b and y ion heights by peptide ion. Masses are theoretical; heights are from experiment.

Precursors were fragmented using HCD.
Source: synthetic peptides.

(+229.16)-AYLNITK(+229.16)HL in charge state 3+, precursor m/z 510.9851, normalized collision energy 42
132.102   2 [y1]
269.161   44 [y2]
301.207   44 [b1]
313.713   3 [y3++]
364.237   4 [y4++]
420.779   1 [y5++]
464.271   100 [b2]
534.342   1 [y7++]
577.355   65 [b3]
626.419   18 [y3]
631.897   20 [b7++]
691.398   88 [b4]
727.466   19 [y4]
804.482   11 [b5]
840.550   3 [y5]
905.529   6 [b6]
954.593   2 [y6]

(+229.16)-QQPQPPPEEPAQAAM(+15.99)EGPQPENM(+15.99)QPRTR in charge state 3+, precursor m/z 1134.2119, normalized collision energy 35
175.119   9 [y1]
276.167   3 [y2]
358.229   56 [b1]
459.732   4 [y7++]
486.287   100 [b2]
529.320   5 [y4]
572.780   4 [y9++]
583.340   7 [b3]
657.379   3 [y5]
685.336   1 [y11++]
711.399   85 [b4]
713.846   12 [y12++]
808.451   6 [b5]
918.457   2 [y7]
922.923   1 [y16++]
1070.997   5 [y19++]
1131.600   6 [b8]
1135.518   5 [y20++]
1144.553   1 [y9]
1260.642   20 [b9]
1297.092   3 [y23++]
1345.619   10 [y24++]
1369.664   4 [y11]
1409.648   3 [y25++]
1426.686   29 [y12]
1428.732   3 [b11]
1458.174   4 [y26++]
1556.791   2 [b12]

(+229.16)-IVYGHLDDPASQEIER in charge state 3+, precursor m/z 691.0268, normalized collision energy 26
175.119   6 [y1]
304.162   1 [y2]
343.254   4 [b1]
400.237   54 [b5++]
417.246   3 [y3]
442.323   3 [b2]
456.779   16 [b6++]
465.238   11 [y8++]
514.292   34 [b7++]
522.751   2 [y9++]
546.288   2 [y4]
571.806   100 [b8++]
605.386   5 [b3]
620.332   8 [b9++]
636.807   1 [y11++]
655.851   9 [b10++]
662.407   25 [b4]
674.347   3 [y5]
699.367   1 [b11++]
705.336   2 [y12++]
761.379   9 [y6]
763.396   2 [b12++]
799.466   10 [b5]
827.917   5 [b13++]
832.416   7 [y7]
884.459   2 [b14++]
929.469   68 [y8]
948.981   3 [b15++]
1044.496   15 [y9]
1142.604   5 [b8]
1159.523   24 [y10]
1272.607   9 [y11]

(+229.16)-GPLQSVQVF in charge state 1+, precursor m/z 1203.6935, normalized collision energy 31
287.192   11 [b1]
384.244   3 [b2]
497.328   22 [b3]
625.387   51 [b4]
712.419   56 [b5]
811.488   52 [b6]
917.509   3 [y8]
939.546   100 [b7]
1038.615   50 [b8]

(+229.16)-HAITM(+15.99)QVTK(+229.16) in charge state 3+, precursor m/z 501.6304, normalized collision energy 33
219.637   1 [b2++]
239.165   2 [y2++]
276.179   3 [b3++]
326.703   11 [b4++]
367.229   6 [b1]
376.276   22 [y1]
400.220   16 [b5++]
426.247   2 [y5++]
438.266   22 [b2]
464.250   26 [b6++]
477.323   100 [y2]
513.784   2 [b7++]
551.350   32 [b3]
576.392   30 [y3]
652.398   16 [b4]
704.450   19 [y4]
799.433   10 [b5]
927.492   3 [b6]